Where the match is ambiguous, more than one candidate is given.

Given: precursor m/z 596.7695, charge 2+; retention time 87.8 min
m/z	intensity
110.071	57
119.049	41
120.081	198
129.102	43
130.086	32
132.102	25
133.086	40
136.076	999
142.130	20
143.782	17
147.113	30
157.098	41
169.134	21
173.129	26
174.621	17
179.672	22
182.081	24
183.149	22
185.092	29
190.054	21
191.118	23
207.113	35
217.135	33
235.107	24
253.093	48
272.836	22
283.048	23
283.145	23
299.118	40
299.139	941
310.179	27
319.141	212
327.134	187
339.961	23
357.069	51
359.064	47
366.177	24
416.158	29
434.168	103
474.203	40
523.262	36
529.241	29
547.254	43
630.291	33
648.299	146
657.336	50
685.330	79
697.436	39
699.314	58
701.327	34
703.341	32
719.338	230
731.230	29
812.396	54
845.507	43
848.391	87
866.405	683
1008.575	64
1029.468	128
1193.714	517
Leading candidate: YYFATLDHY, firm
PTMs: none; Molecular formula: C59H73N11O16; Calculated mass: 1191.5237 Da; Matched intensity: 70%; Bond coverage: 8 of 8; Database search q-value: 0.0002; Protein match: Laminin subunit beta-1 (LAMB1, P07942); Species: Homo sapiens; Observed mass: 1191.524 Da
Explained peaks: 182.081 -> y1, 319.141 -> y2, 434.168 -> y3, 547.254 -> y4, 648.299 -> y5, 719.338 -> y6, 866.405 -> y7, 1029.468 -> y8, 327.134 -> b2, 474.203 -> b3, 416.158 -> y3-H2O, 529.241 -> y4-H2O, 630.291 -> y5-H2O, 701.327 -> y6-H2O, 848.391 -> y7-H2O, 299.139 -> a2, 253.093 -> int(DH), 366.177 -> int(LDH), 110.071 -> imm(H), 120.081 -> imm(F), 136.076 -> imm(Y)

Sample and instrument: Origin (species): Homo sapiens. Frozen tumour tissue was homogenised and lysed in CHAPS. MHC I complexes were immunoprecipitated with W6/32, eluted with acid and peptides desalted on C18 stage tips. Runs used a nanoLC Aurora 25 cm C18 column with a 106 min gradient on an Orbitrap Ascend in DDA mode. Conditions of this sample: material: primary tumor tissue (colon); clinical group: colorectal adenocarcinoma; extract: HLA class I peptides (W6/32 immunoprecipitation). Sample preparation did not include digestion with a protease. Data acquired on Orbitrap Ascend.